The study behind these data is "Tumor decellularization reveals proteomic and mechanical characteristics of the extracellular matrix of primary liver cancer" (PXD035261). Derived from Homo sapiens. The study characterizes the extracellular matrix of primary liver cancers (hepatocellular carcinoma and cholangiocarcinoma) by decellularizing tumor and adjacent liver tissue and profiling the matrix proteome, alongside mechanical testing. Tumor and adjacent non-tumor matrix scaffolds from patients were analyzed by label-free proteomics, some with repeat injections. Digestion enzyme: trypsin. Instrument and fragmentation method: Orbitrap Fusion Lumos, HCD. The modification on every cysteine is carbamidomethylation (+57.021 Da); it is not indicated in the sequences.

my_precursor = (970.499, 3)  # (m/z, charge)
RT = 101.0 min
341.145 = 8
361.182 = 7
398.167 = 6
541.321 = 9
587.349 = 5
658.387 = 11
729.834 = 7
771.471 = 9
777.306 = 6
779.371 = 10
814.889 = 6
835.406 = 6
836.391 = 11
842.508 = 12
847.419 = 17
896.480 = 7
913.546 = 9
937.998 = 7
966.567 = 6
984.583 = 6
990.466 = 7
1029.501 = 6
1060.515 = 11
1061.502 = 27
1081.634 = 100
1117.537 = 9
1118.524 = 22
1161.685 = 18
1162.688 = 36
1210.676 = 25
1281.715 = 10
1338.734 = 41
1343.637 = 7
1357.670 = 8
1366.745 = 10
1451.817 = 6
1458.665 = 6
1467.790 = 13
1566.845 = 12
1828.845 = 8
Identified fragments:
  341.145 internal PGAD
  361.182 y3
  541.321 y11^2
  587.349 y5
  658.387 y6
  729.834 b16^2
  771.471 y7
  779.371 b7
  814.889 b18^2
  836.391 b8
  842.508 y8
  896.480 y19^2
  913.546 y9
  966.567 y10-H2O
  984.583 y10
  990.466 b10
  1061.502 b11
  1081.634 y11
  1117.537 b25-H2O^2
  1118.524 b12
  1210.676 y12
  1281.715 y13
  1338.734 y14
  1343.637 b15
  1451.817 y15
  1458.665 b16
  1566.845 y16
  1828.845 b20
Candidate: AQ[+0.9840]LQHEAGPGAGPGADLGAEPAAALALLGER
Certainty: uncertain, 50%
Also possible: AQLQ[+0.9840]HEAGPGAGPGADLGAEPAAALALLGER [uncertain, 40%]
The peaks do not settle the modification site.
Protein's organism: Homo sapiens